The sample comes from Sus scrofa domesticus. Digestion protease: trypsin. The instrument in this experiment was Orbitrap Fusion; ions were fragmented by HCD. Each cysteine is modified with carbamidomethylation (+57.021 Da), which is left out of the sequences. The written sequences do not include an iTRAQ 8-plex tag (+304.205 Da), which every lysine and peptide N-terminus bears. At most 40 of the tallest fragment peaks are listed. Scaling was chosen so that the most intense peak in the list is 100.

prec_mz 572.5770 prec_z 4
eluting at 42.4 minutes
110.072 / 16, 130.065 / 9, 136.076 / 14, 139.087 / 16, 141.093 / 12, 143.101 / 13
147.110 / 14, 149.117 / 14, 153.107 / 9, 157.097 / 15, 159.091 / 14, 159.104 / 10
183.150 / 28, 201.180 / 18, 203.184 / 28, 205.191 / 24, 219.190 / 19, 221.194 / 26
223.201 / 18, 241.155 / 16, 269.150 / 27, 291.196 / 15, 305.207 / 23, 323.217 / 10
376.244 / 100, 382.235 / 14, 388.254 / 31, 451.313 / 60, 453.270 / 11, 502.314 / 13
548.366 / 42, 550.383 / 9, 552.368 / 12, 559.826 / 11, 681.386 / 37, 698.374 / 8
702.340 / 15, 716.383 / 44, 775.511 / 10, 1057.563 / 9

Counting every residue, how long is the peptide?
Its length is 17 residues.

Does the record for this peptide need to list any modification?
The answer is no.

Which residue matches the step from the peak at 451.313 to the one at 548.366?
gap=97.053; residue=proline (P); residue mass=97.053

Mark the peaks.
y1 +K 451.313; y2 +P 548.366; y4 +AR 775.511; y4(2+) 388.254; y6(2+) +LD 502.314; y7(2+) +D 559.826; y10(2+) +GSV 681.386; b1 +A 376.244; b5 716.383; b5-H2O 698.374

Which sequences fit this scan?
1) APEGGPIGSVDLDARPK [high, 99%]

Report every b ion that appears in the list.
b1 and b5.